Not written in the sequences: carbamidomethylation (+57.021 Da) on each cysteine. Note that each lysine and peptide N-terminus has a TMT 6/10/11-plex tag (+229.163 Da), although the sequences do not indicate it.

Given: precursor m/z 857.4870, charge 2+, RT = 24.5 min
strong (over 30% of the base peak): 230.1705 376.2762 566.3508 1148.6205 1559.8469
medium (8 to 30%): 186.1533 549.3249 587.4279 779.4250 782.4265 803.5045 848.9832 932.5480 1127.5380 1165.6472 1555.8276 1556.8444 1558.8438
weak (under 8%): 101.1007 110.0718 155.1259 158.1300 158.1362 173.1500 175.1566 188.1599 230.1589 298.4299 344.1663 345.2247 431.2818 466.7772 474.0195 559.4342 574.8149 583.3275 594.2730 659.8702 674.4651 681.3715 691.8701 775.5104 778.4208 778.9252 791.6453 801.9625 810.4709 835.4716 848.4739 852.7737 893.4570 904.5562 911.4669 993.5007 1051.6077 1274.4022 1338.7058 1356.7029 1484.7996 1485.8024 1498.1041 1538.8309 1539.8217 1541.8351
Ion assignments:
376.28 → y1
566.35 → y2
681.37 → y3
782.43 → y4
911.47 → y5
1127.54 → y7
587.43 → b1
674.47 → b2
803.50 → b3
932.55 → b4
466.78 → b4(2+)
1148.62 → b6
574.81 → b6(2+)
1338.71 → b7
549.32 → y2-NH3
893.46 → y5-H2O
559.43 → a1
775.51 → a3
904.56 → a4
848.47 → p-H2O(2+)
230.17 → whole tag
848.98 → p-H2O(2+) iso1
Sequence: KSEETDW(+3.99)K (90%)
Precursor error: +2.4 ppm
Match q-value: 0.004
Protein: Titin (Ttn, A2ASS6)
Residues: 27913-27920
Organism: Mus musculus
Stretches of unproven order: none

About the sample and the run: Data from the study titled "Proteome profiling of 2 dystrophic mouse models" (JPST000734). The sample under study is from Mus musculus. Recorded for this sample: strain: C57BL/6 background; material: tibialis anterior muscle; health: mixed: healthy and Duchenne muscular dystrophy models; time: 16 weeks of age; multiplexed genotypes: wild type, mdx, mdx52 (3 mice each); fraction: IEF fraction 65. Digestion was done with trypsin. Precursors were fragmented using HCD; instrument: Q Exactive.